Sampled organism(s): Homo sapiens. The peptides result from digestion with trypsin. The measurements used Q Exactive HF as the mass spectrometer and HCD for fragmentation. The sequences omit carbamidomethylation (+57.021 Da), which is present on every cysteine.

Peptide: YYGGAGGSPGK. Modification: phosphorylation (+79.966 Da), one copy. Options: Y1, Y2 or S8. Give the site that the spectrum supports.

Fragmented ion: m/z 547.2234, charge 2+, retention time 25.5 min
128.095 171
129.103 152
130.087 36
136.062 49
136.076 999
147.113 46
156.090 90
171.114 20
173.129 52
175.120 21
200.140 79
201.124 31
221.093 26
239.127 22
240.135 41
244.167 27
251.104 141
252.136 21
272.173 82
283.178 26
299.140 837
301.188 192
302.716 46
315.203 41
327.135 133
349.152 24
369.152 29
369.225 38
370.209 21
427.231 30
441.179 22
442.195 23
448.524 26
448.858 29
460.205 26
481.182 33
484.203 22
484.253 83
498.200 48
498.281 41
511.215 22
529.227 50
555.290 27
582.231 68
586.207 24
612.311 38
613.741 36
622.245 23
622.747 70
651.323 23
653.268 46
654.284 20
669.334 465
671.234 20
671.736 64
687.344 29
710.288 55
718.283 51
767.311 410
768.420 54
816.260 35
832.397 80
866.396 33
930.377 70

Ion(s) b2+ at 327.135, y6+ at 582.231 and y9+ at 767.311: match for S8, no match for Y2. b2+ at 327.135, y9+ at 767.311 and y10+ at 930.377 can be explained by S8 but not by Y1. The modification is assigned to S8: YYGGAGGS[Phospho]PGK.

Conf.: firm, 99%
Peak assignments:
| m/z | ion |
|---|---|
| 136.076 | imm(Y) |
| 299.140 | a2+ |
| 669.334 | y9-H3PO4+ |
| 767.311 | y9+ |
| 301.188 | y3+ |
| 129.103 | y1-H2O+ |
| 327.135 | b2+ |
| 484.253 | y6-H3PO4+ |
| 832.397 | y10-H3PO4+ |
| 930.377 | y10+ |
| 582.231 | y6+ |
| 710.288 | y8+ |
| 653.268 | y7+ |
| 147.113 | y1+ |
| 612.311 | y8-H3PO4+ |
| 130.087 | y1-NH3+ |
| 427.231 | y5-H3PO4+ |
| 555.290 | y7-H3PO4+ |
| 221.093 | internal-YG |
| 283.178 | y3-H2O+ |
| 349.152 | internal-YGGA |
| 441.179 | b4+ |
| 370.209 | y4-H3PO4+ |